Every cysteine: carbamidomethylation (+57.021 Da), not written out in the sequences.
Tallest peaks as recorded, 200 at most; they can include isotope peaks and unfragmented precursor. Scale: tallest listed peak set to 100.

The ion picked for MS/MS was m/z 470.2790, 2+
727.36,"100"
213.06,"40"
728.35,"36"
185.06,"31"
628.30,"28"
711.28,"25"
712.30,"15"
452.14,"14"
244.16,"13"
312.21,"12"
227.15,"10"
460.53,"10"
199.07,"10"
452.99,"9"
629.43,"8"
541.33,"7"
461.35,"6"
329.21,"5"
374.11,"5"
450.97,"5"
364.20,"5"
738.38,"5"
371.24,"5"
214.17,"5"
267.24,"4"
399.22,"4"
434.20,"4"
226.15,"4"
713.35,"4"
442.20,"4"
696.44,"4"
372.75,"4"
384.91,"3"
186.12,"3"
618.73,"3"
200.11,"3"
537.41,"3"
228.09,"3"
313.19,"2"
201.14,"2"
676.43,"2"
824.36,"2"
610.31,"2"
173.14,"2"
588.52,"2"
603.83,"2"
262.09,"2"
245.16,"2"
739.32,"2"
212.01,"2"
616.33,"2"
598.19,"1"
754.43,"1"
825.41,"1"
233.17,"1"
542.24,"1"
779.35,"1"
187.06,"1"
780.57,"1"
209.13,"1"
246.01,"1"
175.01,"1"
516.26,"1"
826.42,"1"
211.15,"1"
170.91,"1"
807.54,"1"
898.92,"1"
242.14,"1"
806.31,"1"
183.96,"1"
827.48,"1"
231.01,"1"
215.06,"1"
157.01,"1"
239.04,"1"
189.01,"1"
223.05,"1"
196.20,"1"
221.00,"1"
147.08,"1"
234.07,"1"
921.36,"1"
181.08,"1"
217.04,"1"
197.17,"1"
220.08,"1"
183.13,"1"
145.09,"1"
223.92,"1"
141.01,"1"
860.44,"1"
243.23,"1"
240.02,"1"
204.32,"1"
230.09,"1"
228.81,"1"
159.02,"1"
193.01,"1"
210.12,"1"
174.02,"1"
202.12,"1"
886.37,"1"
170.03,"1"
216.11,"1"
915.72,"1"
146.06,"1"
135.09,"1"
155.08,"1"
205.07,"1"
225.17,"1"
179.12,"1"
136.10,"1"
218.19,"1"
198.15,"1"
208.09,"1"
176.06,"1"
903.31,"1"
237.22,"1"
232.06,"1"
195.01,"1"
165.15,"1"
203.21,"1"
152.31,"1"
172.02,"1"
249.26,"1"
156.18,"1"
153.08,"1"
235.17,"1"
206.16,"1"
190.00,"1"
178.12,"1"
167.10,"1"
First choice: LVVSAPEPK
Confidence in the match: very likely
Runners-up: none in contention
PTMs: none | Formula: C43H74N10O13 | Precursor mass error: -0.3 ppm | Intensity explained: 62%
Marked peaks: 727.36: y7, 213.06: b2, 728.35: y7 iso1, 185.06: a2, 628.30: y6, 452.14: y4-18 or b5-18, 244.16: y2, 312.21: b3, 227.15: y2-17, 629.43: y6 iso1, 541.33: y5, 364.20: y7^2, 371.24: a4, 399.22: b4, 226.15: y2-18, 696.44: b7, 542.24: y5 iso1

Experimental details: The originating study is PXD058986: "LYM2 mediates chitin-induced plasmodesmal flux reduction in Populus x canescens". Taxon: Populus tremula x Populus alba. The sample: strain: INRA 717-1B4; material: leaf; extract: chitin bead affinity pull-down, SDS-PAGE gel slice in-gel tryptic digest. Proteolysis: trypsin. The instrument was LTQ Orbitrap Velos. Low-resolution MS/MS; allow 0.5 m/z on fragment masses.